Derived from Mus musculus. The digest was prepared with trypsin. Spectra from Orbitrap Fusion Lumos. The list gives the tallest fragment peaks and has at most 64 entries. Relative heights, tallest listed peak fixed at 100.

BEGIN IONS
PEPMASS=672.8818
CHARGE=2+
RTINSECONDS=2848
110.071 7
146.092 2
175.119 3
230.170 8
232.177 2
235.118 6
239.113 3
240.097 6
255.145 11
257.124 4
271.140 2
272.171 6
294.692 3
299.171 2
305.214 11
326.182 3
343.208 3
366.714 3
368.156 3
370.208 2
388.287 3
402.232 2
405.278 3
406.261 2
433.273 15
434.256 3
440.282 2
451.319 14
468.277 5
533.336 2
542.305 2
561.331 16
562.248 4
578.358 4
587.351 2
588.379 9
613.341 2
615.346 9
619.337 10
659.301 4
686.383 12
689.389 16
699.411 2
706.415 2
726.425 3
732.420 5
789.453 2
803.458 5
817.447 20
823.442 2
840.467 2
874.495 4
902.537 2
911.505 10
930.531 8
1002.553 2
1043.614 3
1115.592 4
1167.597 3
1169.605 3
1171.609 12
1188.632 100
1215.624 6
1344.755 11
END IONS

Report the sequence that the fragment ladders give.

Since the precursor at m/z 672.8818 has charge 2+, its neutral mass is 1343.749 Da.

The y ions, taken from the C-terminus, build up from water plus a proton (19.018):
y1 175.119: +156.101 = R
y2 272.171: +97.052 = P
y3 343.208: +71.037 = A
y5 542.305: +199.097 = a gap that may be A + Q (this step gives no order)
y6 613.341: +71.036 = A
y7 726.425: +113.084 = L/I
y8 840.467: +114.042 = N
y9 911.505: +71.038 = A
End of the y ladder to MH+: 433.25 = E with the terminal +304.21

The b series is read from the N-terminus and starts from a proton (1.007):
b1 434.256: +433.249 = E with the terminal +304.21
b3 619.337: +185.081 = a gap that may be A + N, or G + Q (this step gives no order)
b4 732.420: +113.083 = L/I
b5 803.458: +71.038 = A
b6 874.495: +71.037 = A
b7 1002.553: +128.058 = Q
What is left from the last b ion to MH+ less water: 324.19 = an unassigned stretch

The matched peptide is [+304.2071]-EANLAAQAPR, calculated mass 1343.748 Da. Note that the steps do not separate L from I.

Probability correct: 99%
Fragment ions: 255.145 [y2-NH3]; 305.214 [tag ion]; 1344.755 [parent]; 619.337 [b3]; 911.505 [y9]; 272.171 [y2]; 732.420 [b4]; 803.458 [b5]; 874.495 [b6]; 175.119 [y1]; 434.256 [b1]; 726.425 [y7]; 326.182 [y3-NH3]; 343.208 [y3]; 840.467 [y8]; 613.341 [y6]; 1002.553 [b7]; 406.261 [a1]; 542.305 [y5]; 823.442 [y8-NH3]
Likely interfering peptide: [+304.2071]-QQQQLIQQQHK[+304.2071] (3+, m/z 672.39): 451.319 [y1]; 561.331 [b2]; 588.379 [y2]; 689.389 [b3]; 817.447 [b4]; 930.531 [b5]; 1043.614 [b6]